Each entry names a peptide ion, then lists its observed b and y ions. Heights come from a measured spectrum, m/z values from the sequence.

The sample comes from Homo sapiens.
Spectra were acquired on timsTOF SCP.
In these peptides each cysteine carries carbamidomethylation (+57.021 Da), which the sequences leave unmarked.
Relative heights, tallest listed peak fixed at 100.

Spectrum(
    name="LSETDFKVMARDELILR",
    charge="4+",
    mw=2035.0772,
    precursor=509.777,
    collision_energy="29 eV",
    peakList={
    288.203: (45, "y(2)"),
    330.166: (55, "b(3)"),
    401.287: (55, "y(3)"),
    493.293: (65, "y(8)^2"),
    514.371: (69, "y(4)"),
    546.241: (24, "b(5)"),
    558.813: (55, "y(9)^2"),
    608.348: (100, "y(10)^2"),
    643.414: (82, "y(5)"),
    672.395: (70, "y(11)^2"),
    745.929: (53, "y(12)^2"),
    758.441: (29, "y(6)"),
    803.443: (78, "y(13)^2"),
    853.967: (77, "y(14)^2")
}
)

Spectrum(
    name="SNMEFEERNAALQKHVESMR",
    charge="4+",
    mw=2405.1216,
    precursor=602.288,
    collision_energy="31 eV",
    peakList={
    202.082: (32, "b(2)"),
    306.159: (37, "y(2)"),
    379.684: (100, "y(6)^2"),
    393.191: (31, "y(3)"),
    443.732: (22, "y(7)^2"),
    507.761: (55, "y(8)^2"),
    522.234: (54, "y(4)"),
    564.303: (12, "y(9)^2"),
    599.822: (12, "y(10)^2"),
    621.302: (37, "y(5)"),
    635.340: (24, "y(11)^2"),
    692.362: (47, "y(12)^2"),
    758.361: (31, "y(6)"),
    886.456: (16, "y(7)")
}
)

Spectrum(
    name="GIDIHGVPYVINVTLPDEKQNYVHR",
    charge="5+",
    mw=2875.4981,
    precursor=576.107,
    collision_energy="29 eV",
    peakList={
    297.156: (33, "b(6)^2"),
    411.246: (30, "y(3)"),
    574.310: (7, "y(4)"),
    582.824: (64, "b(11)^2"),
    593.304: (41, "b(6)"),
    594.791: (31, "y(9)^2"),
    643.318: (62, "y(10)^2"),
    692.373: (100, "b(7)"),
    699.860: (51, "y(11)^2"),
    789.425: (40, "b(8)"),
    816.411: (7, "y(6)"),
    952.489: (42, "b(9)")
}
)

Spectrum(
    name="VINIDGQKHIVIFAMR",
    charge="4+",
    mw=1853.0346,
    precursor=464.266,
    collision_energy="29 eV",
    peakList={
    319.178: (100, "y(5)^2"),
    377.197: (81, "y(3)"),
    493.784: (49, "y(8)^2"),
    524.265: (67, "y(4)"),
    637.349: (62, "y(5)"),
    707.885: (78, "y(12)^2"),
    736.417: (89, "y(6)"),
    764.427: (33, "y(13)^2"),
    849.502: (67, "y(7)"),
    986.560: (25, "y(8)")
}
)

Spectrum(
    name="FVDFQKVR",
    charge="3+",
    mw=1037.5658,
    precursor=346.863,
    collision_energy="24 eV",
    peakList={
    274.187: (86, "y(2)"),
    362.171: (55, "b(3)"),
    402.282: (85, "y(3)"),
    530.341: (100, "y(4)"),
    677.409: (68, "y(5)")
}
)